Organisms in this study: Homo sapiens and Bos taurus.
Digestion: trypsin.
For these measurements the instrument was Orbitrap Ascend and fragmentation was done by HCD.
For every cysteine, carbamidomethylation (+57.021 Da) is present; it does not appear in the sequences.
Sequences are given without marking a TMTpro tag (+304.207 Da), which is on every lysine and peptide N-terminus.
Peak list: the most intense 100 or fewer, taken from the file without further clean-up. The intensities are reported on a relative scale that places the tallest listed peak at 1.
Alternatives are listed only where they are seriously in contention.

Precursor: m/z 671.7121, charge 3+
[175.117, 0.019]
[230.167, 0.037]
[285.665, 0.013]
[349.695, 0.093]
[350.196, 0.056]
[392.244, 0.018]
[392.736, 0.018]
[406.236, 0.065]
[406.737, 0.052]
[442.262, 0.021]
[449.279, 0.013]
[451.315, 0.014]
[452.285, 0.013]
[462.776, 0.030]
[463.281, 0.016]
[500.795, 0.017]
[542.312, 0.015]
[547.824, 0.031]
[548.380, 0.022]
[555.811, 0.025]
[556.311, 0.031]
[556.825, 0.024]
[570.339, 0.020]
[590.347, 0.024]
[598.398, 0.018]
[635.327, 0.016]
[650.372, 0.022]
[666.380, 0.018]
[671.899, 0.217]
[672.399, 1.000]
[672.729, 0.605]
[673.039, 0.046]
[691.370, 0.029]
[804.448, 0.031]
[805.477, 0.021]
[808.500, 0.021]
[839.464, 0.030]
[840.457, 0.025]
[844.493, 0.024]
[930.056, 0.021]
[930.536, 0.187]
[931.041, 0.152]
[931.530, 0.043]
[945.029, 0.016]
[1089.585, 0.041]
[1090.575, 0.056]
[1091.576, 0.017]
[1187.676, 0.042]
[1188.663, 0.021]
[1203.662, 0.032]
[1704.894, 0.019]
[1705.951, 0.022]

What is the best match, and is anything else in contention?
  HQQLLGEVLTQLSSR: confident, 99%

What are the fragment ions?
y1 at 175.117, y6 at 691.370, y7 at 804.448, y10 at 1089.585, b1 at 442.262, b2 at 570.339, b2(2+) at 285.665, b3(2+) at 349.695, b4(2+) at 406.236, b5(2+) at 462.776, b7(2+) at 555.811, b3(2+)+i at 350.196, b4(2+)+i at 406.737, b5(2+)+i at 463.281, b7(2+)+i at 556.311

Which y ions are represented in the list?
y1, y6, y7 and y10.

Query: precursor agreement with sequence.
The error is -9.7 ppm relative to the theoretical m/z of 671.7186.

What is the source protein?
Cullin-1 (CUL1, Q13616, Homo sapiens), residues 727 to 741; the same sequence is also encoded elsewhere (other genes: 1).